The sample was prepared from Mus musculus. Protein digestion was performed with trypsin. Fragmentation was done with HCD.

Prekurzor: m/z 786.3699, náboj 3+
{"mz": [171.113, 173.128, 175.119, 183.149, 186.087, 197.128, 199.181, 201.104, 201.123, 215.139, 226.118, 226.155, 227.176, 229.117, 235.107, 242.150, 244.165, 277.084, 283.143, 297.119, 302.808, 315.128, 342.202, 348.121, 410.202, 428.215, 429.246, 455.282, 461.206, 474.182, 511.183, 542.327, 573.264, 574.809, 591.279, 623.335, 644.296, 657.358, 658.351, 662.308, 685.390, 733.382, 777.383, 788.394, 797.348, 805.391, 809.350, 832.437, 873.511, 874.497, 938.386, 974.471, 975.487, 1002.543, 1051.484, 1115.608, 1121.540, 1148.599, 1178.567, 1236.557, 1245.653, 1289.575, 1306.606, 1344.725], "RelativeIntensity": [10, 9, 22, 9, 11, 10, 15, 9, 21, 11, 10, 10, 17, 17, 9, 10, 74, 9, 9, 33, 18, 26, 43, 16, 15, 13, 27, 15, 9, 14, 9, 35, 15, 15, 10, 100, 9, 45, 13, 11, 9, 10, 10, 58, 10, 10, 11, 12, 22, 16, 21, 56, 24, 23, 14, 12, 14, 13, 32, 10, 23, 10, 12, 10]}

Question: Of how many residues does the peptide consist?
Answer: 20 residues.

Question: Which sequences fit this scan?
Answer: EGQLYAM(+15.99)ELQGFWMDIGQPK (0.99)

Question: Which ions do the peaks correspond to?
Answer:
244.17 y2
429.25 y4
542.33 y5
657.36 y6
788.39 y7
974.47 y8
1121.54 y9
1178.57 y10
1306.61 y11
315.13 b3
428.22 b4
591.28 b5
662.31 b6
809.35 b7
938.39 b8
1051.48 b9
1236.56 b11
226.16 y2-H2O
1289.58 y11-NH3
297.12 b3-H2O
410.20 b4-H2O
573.26 b5-H2O
644.30 b6-H2O
171.11 int. IG
186.09 int. GQ
201.12 int. DI-CO
226.12 int. QP
229.12 int. DI
235.11 int. YA
242.15 int. QL
277.08 int. M(+15.99)E
348.12 int. AM(+15.99)E
461.21 int. AM(+15.99)EL
511.18 int. YAM(+15.99)E

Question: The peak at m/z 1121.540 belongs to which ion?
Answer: mz=1121.540; ion=y9; description=the last 9 residues (FWMDIGQPK), charge 1+

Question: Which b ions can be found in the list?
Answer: b3, b4, b5, b6, b7, b8, b9 and b11.

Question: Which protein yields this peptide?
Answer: Mannose-1-phosphate guanylyltransferase catalytic subunit beta (Gmppb, Q8BTZ7), residues 204 to 223.

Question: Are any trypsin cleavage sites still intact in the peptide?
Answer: No missed sites.